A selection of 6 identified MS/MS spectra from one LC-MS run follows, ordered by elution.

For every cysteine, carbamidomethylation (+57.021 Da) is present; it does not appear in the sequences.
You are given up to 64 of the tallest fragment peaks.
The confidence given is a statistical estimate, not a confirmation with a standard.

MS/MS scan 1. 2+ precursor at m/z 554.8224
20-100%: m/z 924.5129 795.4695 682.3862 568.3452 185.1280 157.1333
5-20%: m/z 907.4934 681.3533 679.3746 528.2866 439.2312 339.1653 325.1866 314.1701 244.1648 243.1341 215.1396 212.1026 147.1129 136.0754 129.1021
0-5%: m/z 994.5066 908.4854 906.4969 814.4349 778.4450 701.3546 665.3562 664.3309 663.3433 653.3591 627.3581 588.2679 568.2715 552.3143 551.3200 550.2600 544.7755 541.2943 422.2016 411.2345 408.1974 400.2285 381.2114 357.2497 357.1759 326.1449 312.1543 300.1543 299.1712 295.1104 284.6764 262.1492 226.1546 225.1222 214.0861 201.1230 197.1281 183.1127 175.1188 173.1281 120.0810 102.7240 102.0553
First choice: AIELNPNLPK [very strong, 99%]
Calculated mass: 1107.6288 Da | Protein's organism: Marchantia polymorpha | Order not shown by the fragments: A1-I2, P6-N7
Fragment annotation:
102.0553 → immonium E
129.1021 → y1-H2O
147.1129 → y1
157.1333 → a2
185.1280 → b2
212.1026 → internal NP
215.1396 → internal IE-CO
225.1222 → internal IE-H2O
226.1546 → y2-H2O
243.1341 → internal IE
244.1648 → y2
284.6764 → y5^2
314.1701 → b3
325.1866 → internal LNP
326.1449 → internal NPN
339.1653 → internal ELN-H2O
357.1759 → internal ELN
357.2497 → y3
439.2312 → internal LNPN
541.2943 → b5
551.3200 → y5-NH3
568.3452 → y5
665.3562 → y6-NH3
682.3862 → y6
778.4450 → y7-NH3
795.4695 → y7
906.4969 → y8-H2O
907.4934 → y8-NH3
924.5129 → y8

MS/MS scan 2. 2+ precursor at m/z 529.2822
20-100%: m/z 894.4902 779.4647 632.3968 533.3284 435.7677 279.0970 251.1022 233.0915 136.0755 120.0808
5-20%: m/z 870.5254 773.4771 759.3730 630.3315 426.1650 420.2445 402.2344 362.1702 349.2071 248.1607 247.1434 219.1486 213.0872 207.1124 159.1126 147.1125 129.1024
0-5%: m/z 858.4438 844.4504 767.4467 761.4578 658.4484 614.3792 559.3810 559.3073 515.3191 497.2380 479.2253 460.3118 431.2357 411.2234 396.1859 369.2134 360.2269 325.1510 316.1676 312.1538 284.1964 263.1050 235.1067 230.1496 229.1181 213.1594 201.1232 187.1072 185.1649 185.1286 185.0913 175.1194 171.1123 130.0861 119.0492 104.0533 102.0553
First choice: YDFVIATTK [very strong, 99%]
Calculated mass: 1056.5492 Da | Protein's organism: Marchantia polymorpha | Order not shown by the fragments: none
Fragment annotation:
120.0808 → immonium F
129.1024 → y1-H2O
130.0861 → y1-NH3
136.0755 → immonium Y
147.1125 → y1
185.1286 → internal IA
185.1649 → internal VI-CO
213.1594 → internal VI
219.1486 → internal FV-CO
230.1496 → y2-H2O
247.1434 → internal FV
248.1607 → y2
251.1022 → a2
279.0970 → b2
284.1964 → internal VIA
349.2071 → y3
360.2269 → internal FVI
362.1702 → internal DFV
402.2344 → y4-H2O
420.2445 → y4
426.1650 → b3
515.3191 → y5-H2O
533.3284 → y5
632.3968 → y6
761.4578 → y7-H2O
779.4647 → y7
894.4902 → y8
Probably mixed in: EAAAAMLAVEAQQQR (3+, m/z 529.60): y1 175.1194, y3 431.2357, y5 630.3315, y6 759.3730, y7 858.4438

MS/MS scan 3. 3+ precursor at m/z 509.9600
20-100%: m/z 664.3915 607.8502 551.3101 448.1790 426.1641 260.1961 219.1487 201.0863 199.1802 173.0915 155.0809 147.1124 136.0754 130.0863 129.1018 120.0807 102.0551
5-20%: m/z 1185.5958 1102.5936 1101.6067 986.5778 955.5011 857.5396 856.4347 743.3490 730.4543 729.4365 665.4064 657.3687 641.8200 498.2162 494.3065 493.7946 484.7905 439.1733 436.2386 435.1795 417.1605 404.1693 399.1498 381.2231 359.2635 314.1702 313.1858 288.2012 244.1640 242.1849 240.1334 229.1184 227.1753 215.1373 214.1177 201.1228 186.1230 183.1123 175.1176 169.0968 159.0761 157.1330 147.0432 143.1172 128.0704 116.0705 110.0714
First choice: AELLDEKEQIVLK [very strong, 99%]
Calculated mass: 1526.8556 Da | Protein's organism: Marchantia polymorpha | Order not shown by the fragments: A1-E2, E8-I10
Fragment annotation:
102.0551 → immonium E
129.1018 → y1-H2O
130.0863 → y1-NH3
147.1124 → y1
173.0915 → a2
201.0863 → b2
242.1849 → y2-H2O
260.1961 → y2
314.1702 → b3
359.2635 → y3
484.7905 → y8-H2O^2
493.7946 → y8^2
551.3101 → y9^2
607.8502 → y10^2
664.3915 → y11^2
729.4365 → y6
857.5396 → y7
986.5778 → y8
1101.6067 → y9

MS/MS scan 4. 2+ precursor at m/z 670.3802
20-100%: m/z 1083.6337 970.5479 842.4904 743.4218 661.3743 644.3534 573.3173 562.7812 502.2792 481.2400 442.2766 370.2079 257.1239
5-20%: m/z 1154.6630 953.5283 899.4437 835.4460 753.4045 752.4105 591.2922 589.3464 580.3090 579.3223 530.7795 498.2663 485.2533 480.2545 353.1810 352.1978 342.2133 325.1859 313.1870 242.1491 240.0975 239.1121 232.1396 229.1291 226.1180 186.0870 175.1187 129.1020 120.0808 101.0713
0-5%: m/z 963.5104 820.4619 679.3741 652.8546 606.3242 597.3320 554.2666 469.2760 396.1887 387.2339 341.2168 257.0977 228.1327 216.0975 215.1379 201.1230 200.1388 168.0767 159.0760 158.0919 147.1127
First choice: QGALQVVAAPMVR [very strong, 99%]
Calculated mass: 1338.7442 Da | Protein's organism: Marchantia polymorpha | Order not shown by the fragments: Q1-G2, P10-V12
Fragment annotation:
101.0713 → a1
158.0919 → a2
168.0767 → b2-H2O
175.1187 → y1
186.0870 → b2
200.1388 → internal QV-CO
228.1327 → internal QV
229.1291 → a3
239.1121 → b3-H2O
240.0975 → b3-NH3
242.1491 → internal LQ
257.1239 → b3
313.1870 → internal ALQ
341.2168 → internal LQV
342.2133 → a4
352.1978 → b4-H2O
353.1810 → b4-NH3
370.2079 → b4
480.2545 → b5-H2O
481.2400 → b5-NH3
485.2533 → y4-NH3
498.2663 → b5
502.2792 → y4
573.3173 → y5
579.3223 → b6-H2O
580.3090 → b6-NH3
597.3320 → b6
644.3534 → y6
661.3743 → precursor-H2O^2
679.3741 → b7-NH3
743.4218 → y7
820.4619 → b9-H2O
842.4904 → y8
953.5283 → y9-NH3
970.5479 → y9
1083.6337 → y10
1154.6630 → y11
Probably mixed in: TGGPQM[Oxidation]YFPLGR (2+, m/z 670.33): b2 159.0760, b3 216.0975, y2 232.1396, y4 442.2766, y5 589.3464, y6 752.4105, y7 899.4437

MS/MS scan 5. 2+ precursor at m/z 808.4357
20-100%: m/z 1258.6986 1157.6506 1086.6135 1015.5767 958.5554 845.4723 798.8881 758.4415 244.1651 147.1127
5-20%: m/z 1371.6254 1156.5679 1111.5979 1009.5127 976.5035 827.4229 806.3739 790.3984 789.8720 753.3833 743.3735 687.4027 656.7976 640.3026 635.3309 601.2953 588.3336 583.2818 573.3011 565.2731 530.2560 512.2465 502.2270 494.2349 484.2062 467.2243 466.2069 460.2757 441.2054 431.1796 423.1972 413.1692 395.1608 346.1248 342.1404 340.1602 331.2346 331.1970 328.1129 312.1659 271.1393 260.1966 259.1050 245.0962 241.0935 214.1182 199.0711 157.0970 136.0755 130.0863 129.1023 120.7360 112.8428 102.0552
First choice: VGGGSTAAGLSAVQEAIK [very strong, 99%]
Calculated mass: 1614.8577 Da | Protein's organism: Marchantia polymorpha | Order not shown by the fragments: V1-G2
Fragment annotation:
102.0552 → immonium E
129.1023 → a2
130.0863 → y1-NH3
147.1127 → y1
157.0970 → b2
214.1182 → b3
259.1050 → internal GGGS
260.1966 → y2
271.1393 → b4
331.2346 → y3
340.1602 → b5-H2O
441.2054 → b6-H2O
460.2757 → y4
512.2465 → b7-H2O
530.2560 → b7
573.3011 → a8
583.2818 → b8-H2O
588.3336 → y5
601.2953 → b8
640.3026 → b9-H2O
687.4027 → y6
753.3833 → b10-H2O
758.4415 → y7
845.4723 → y8
958.5554 → y9
1015.5767 → y10
1086.6135 → y11
1157.6506 → y12
1258.6986 → y13

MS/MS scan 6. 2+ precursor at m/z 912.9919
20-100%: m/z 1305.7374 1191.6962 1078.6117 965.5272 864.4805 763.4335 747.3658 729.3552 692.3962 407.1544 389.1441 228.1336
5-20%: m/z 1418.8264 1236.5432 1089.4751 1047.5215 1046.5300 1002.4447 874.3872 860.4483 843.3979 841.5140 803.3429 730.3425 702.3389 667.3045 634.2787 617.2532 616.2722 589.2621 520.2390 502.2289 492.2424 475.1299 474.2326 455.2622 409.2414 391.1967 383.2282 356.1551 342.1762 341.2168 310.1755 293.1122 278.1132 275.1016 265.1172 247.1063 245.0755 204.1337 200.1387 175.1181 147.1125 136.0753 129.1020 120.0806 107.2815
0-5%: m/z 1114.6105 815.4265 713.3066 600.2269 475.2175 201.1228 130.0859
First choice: EYNLNLITTAPSVVYK [very strong, 99%]
Calculated mass: 1823.9669 Da | Order not shown by the fragments: E1-Y2, P11-V13
Fragment annotation:
129.1020 → y1-H2O
130.0859 → y1-NH3
136.0753 → immonium Y
147.1125 → y1
200.1387 → internal NL-CO
228.1336 → internal NL
265.1172 → a2
275.1016 → b2-H2O
278.1132 → internal YN
293.1122 → b2
310.1755 → y2
341.2168 → internal LNL
342.1762 → internal NLN
383.2282 → internal PSVV
389.1441 → b3-H2O
391.1967 → internal YNL
407.1544 → b3
409.2414 → y3
455.2622 → internal NLNL
492.2424 → a4
502.2289 → b4-H2O
520.2390 → b4
616.2722 → b5-H2O
617.2532 → b5-NH3
634.2787 → b5
692.3962 → y6
729.3552 → b6-H2O
730.3425 → b6-NH3
747.3658 → b6
763.4335 → y7
860.4483 → b7
864.4805 → y8
965.5272 → y9
1078.6117 → y10
1191.6962 → y11
1305.7374 → y12
1418.8264 → y13
Probably mixed in: DEDDLFSGAAFCYGTR (2+, m/z 912.38): y1 175.1181, b2 245.0755, b4 475.1299, y6 803.3429, y7 874.3872, y9 1002.4447, y10 1089.4751, y11 1236.5432

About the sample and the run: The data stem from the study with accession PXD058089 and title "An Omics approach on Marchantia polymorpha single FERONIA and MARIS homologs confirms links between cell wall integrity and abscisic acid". Species sampled: Marchantia polymorpha. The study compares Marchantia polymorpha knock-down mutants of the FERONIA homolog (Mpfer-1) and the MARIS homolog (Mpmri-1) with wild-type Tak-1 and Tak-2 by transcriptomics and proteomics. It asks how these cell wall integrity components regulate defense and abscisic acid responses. Recorded for this sample: run type: fraction series; material: thallus with rhizoids; pooled conditions: Tak-1, Tak-2, Mpfer-1, Mpmri-1; extract: strong cation exchange fractionation; fraction: SCX fraction 5. The sample was digested using trypsin. Spectra were acquired by HCD fragmentation; the instrument was Q Exactive Plus.